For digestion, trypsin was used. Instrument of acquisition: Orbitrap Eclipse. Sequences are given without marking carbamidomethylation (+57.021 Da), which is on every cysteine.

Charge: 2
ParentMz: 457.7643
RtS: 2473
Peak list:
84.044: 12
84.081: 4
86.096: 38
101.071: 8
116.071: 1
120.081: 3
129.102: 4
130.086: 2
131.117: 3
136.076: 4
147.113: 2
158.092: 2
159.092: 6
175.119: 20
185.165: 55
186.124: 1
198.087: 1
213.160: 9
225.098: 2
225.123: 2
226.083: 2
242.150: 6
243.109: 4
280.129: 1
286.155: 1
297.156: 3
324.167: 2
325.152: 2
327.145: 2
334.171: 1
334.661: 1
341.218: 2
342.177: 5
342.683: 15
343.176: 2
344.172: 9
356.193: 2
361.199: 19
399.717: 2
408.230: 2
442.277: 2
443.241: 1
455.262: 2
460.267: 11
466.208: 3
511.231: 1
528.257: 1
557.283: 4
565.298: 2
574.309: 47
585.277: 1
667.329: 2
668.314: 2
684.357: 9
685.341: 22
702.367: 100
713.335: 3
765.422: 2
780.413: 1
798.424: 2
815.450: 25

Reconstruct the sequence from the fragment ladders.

Charge 2+ and m/z 457.7643 put the neutral mass of the precursor at 913.514 Da.

The y series goes from the C-terminus, and its starting value is water plus a proton (19.018):
y1 175.119: +156.101 = R
y2 361.199: +186.080 = W
y3 460.267: +99.068 = V
y4 574.309: +114.042 = N
y5 702.367: +128.058 = Q
y6 815.450: +113.083 = L/I
Remainder from the last y ion to MH+: 99.07 = V

The b ladder begins at 1.007 (a proton) and is read from the N-terminus:
b2 213.160: +212.153 = a gap that could be L/I + V
b3 341.218: +128.058 = Q
b4 455.262: +114.044 = N
MH+ less water exceeds the last b ion by 441.25, corresponding to a gap, left open

The matching sequence is VLQNVWR, which has a calculated mass of 913.513 Da. The mass differences alone cannot distinguish L from I.

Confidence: high, 99%
Ions assigned: immonium Q-NH3 84.044 | immonium L/I 86.096 | immonium Q 101.071 | y1-NH3 158.092 | immonium W 159.092 | y1 175.119 | a2 185.165 | b2 213.160 | int. LQ 242.150 | int. QN 243.109 | int. VW 286.155 | b3 341.218 | int. QNV 342.177 | y5-NH3++ 343.176 | y2-NH3 344.172 | int. LQN 356.193 | y2 361.199 | y6-NH3++ 399.717 | y6++ 408.230 | y3-NH3 443.241 | b4 455.262 | y3 460.267 | int. QNVW 528.257 | y4-NH3 557.283 | y4 574.309 | y5-NH3 685.341 | y5 702.367 | y6-NH3 798.424 | y6 815.450